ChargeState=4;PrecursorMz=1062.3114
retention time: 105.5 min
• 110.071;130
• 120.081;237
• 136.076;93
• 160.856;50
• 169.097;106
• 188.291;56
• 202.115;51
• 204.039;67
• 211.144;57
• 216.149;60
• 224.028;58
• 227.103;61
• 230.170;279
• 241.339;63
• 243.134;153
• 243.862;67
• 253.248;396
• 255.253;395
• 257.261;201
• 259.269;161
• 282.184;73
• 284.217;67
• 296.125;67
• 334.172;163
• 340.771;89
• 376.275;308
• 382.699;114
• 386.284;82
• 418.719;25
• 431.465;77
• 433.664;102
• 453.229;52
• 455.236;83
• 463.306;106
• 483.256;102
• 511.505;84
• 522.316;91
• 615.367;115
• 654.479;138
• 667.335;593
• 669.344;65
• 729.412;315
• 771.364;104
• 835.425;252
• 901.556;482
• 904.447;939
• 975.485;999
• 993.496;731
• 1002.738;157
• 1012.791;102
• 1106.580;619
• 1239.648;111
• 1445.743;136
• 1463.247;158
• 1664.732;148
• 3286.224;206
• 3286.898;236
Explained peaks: 376.28 (y1 +K[+229.1629]), 463.31 (y2 +S), 901.56 (y6), 667.34 (b5), 334.17 (b5^2), 382.70 (b6^2 +P), 835.43 (b7 +A), 993.50 (b9 +SA), 1106.58 (b10 +L), 904.45 (b8-H2O), 975.49 (b9-H2O), 169.10 (int. PA), 211.14 (int. PI), 227.10 (int. PE), 243.13 (int. LE), 110.07 (immonium H), 120.08 (immonium F), 136.08 (immonium Y), 230.17 (whole tag)
Call: [+229.1629]-GHAGDPASALLELLDPEQNANFLDHYLDVPIDLSK[+229.1629] - about even

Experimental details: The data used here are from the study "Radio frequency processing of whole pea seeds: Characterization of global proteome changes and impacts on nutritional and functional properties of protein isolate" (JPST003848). The biological source of the sample is Lathyrus oleraceus subsp. oleraceus. Sample conditions: material: seed protein isolate. Proteolysis: trypsin. Instrument: Q Exactive.